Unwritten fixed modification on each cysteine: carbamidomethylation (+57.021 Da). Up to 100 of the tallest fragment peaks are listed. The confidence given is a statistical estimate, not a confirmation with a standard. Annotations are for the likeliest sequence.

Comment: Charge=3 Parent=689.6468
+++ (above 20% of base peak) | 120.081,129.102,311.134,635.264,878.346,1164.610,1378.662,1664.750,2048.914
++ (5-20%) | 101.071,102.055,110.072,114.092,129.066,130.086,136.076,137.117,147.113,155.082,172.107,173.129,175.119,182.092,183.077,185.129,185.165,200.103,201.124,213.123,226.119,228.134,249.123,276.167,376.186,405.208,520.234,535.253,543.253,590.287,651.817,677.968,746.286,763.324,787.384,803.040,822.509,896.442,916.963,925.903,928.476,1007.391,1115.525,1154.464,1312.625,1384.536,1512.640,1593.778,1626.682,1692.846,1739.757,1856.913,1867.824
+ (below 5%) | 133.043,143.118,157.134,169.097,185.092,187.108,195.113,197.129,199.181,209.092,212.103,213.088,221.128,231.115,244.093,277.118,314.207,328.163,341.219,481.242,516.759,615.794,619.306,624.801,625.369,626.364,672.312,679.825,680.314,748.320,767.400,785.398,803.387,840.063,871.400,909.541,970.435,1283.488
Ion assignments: [(175.12, "y1 +R"), (276.17, "y2 +T"), (405.21, "y3 +E"), (520.23, "y4 +D"), (635.26, "y5 +D"), (763.32, "y6 +Q"), (878.35, "y7 +D"), (1007.39, "y8 +E"), (1154.46, "y9 +F"), (1283.49, "y10 +E"), (1384.54, "y11 +T"), (1512.64, "y12 +K"), (1626.68, "y13 +N"), (1739.76, "y14 +L"), (1867.82, "y15 +Q"), (200.10, "b2 +QA"), (328.16, "b3 +Q"), (746.29, "y6-NH3"), (748.32, "y12-NH3 2+"), (925.90, "y15-NH3 2+"), (182.09, "b2-H2O"), (183.08, "b2-NH3"), (311.13, "b3-NH3"), (767.40, "b7-NH3"), (896.44, "b8-NH3"), (101.07, "a1"), (172.11, "a2"), (102.06, "Imm-E"), (120.08, "Imm-F")]
Best match: QAQLNKTEFEDQDDETR - 99%
Precursor error: -0.1 ppm
Bond coverage: 15 of 16
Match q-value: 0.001
Protein: BMS1, ribosome biosis factor (BMS1, A0A8V0YGR9)
Location: 882-898
Taxon: Gallus gallus
Neutral mass: 2065.919 Da
Order taken from the database: Q1-A2

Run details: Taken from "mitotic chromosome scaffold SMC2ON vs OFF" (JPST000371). The sample under study is from Gallus gallus. Protein cleavage by trypsin. Source instrument: LTQ Orbitrap Velos.